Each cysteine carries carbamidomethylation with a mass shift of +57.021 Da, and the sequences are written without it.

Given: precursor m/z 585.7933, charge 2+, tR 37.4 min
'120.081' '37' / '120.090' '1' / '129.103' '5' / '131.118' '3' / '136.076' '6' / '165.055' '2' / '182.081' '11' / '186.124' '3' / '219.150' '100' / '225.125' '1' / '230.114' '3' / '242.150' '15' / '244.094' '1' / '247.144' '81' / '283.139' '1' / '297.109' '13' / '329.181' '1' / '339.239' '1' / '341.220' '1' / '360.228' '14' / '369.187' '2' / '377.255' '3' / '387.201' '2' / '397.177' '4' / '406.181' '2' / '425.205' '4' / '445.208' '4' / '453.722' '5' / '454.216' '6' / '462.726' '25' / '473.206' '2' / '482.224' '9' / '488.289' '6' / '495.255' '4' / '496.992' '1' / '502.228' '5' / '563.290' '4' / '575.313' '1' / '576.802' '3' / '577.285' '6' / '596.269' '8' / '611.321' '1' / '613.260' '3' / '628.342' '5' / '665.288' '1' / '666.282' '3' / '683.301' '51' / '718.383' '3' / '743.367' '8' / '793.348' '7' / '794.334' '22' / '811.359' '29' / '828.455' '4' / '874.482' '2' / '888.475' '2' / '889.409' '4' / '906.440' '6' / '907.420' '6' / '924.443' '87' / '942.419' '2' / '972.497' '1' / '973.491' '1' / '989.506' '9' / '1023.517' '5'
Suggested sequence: FVLQSNGKDY - 0.99
Mods: none; Formula: C53H79N13O17; Explained intensity: 88%; Protein match: Ferredoxin-fold anticodon-binding domain-containing protein 1 (FDXACB1, Q9BRP7); Protein positions: 439-448; Organism: Homo sapiens; Order not shown by the fragments: none
Fragment matches: a2 = 219.150; y8 = 924.443; b2 = 247.144; y6 = 683.301; imm. F = 120.081; y7 = 811.359; y8^2 = 462.726; y7-NH3 = 794.334; internal LQ = 242.150; b3 = 360.228; y2 = 297.109; y1 = 182.081; b9 = 989.506; y4 = 482.224; y5 = 596.269; y7-H2O = 793.348; parent-NH3^2 = 577.285; b4 = 488.289; imm. Y = 136.076; y8-NH3 = 907.420; y8-NH3^2 = 454.216; y8-H2O = 906.440; y8-H2O^2 = 453.722; y9 = 1023.517; b9^2 = 495.255; y7-H2O^2 = 397.177; y3 = 425.205; internal GK = 186.124; b8 = 874.482; y7^2 = 406.181; internal SNGK = 387.201; y6-H2O = 665.288; internal VLQ = 341.220; internal LQS = 329.181

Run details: The biological material was derived from Homo sapiens. Ion dissociation was performed by HCD.